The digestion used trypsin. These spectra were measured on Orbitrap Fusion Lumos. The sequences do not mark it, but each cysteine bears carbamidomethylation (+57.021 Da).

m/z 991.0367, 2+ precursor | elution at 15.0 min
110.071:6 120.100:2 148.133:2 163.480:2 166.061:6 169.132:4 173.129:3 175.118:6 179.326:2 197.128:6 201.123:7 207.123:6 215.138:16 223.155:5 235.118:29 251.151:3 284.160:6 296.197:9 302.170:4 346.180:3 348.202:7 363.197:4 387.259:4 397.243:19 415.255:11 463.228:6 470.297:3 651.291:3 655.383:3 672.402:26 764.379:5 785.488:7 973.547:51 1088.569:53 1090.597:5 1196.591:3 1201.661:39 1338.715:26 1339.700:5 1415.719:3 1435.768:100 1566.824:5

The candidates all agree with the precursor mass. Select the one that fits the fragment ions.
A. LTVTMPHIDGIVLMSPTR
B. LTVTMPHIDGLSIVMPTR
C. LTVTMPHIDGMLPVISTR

LTVTMPHIDGMLPVISTR, listed as C.

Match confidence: 99%
Peak assignments: 110.071 (H immonium) | 173.129 (internal TV-28) | 175.118 (y1) | 197.128 (b2-18) | 201.123 (internal TV) | 207.123 (internal PH-28) | 215.138 (b2) | 223.155 (internal HI-28) | 235.118 (internal PH) | 251.151 (internal HI) | 284.160 (internal TVT-18) | 296.197 (b3-18) | 302.170 (internal TVT) | 348.202 (internal PHI) | 363.197 (y3) | 387.259 (a4) | 397.243 (b4-18) | 415.255 (b4) | 463.228 (internal PHID) | 651.291 (internal PHIDGM) | 655.383 (y6-17) | 672.402 (y6) | 785.488 (y7) | 973.547 (y9) | 1088.569 (y10) | 1196.591 (b11) | 1201.661 (y11) | 1338.715 (y12) | 1435.768 (y13) | 1566.824 (y14)